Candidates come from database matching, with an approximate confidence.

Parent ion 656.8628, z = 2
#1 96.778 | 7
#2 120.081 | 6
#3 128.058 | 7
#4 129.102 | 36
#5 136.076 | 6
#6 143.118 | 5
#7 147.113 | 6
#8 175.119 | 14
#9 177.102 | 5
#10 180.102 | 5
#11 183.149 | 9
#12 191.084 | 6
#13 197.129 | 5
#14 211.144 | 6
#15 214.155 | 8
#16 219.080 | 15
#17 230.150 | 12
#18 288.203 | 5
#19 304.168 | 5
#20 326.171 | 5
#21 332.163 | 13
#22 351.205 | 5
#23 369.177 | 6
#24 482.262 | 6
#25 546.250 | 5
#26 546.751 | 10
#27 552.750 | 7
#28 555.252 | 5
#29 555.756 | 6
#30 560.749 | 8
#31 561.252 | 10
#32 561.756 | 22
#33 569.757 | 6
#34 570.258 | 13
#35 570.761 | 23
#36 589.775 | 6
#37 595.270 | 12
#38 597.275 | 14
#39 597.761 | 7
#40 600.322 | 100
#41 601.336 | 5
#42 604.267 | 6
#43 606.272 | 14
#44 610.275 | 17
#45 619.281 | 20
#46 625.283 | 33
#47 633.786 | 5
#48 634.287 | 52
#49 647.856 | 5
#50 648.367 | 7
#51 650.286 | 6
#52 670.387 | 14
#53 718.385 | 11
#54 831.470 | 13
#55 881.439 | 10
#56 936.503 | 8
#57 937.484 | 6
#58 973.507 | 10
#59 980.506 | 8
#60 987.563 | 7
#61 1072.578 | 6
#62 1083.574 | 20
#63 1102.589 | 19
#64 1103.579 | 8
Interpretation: IPN[Deamidated]GVLTSNQIR
Conf.: 99%
Elemental formula: C56H97N17O19; Error: -2.8 ppm; Bonds covered: 7 of 11; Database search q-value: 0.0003; Precursor neutral mass: 1311.711 Da; Stretches of unproven order: G4-V5, T7-Q10
Ions assigned: 175.119 is y1 | 183.149 is a2 | 211.144 is b2 | 288.203 is y2 | 326.171 is b3 | 369.177 is int(PN[Deamidated]GV) | 482.262 is b5 | 600.322 is y11^2 | 647.856 is precursor-H2O^2 | 718.385 is y6 | 831.470 is y7 | 987.563 is y9 | 1102.589 is y10

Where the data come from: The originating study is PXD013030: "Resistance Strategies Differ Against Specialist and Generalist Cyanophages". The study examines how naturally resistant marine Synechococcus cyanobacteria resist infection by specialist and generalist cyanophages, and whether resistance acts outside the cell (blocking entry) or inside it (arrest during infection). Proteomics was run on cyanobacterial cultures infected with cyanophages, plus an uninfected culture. Conditions of this sample: organism: Synechococcus; treatment: cyanophage infection. Enzyme: trypsin. Spectra from Q Exactive, fragmentation method HCD.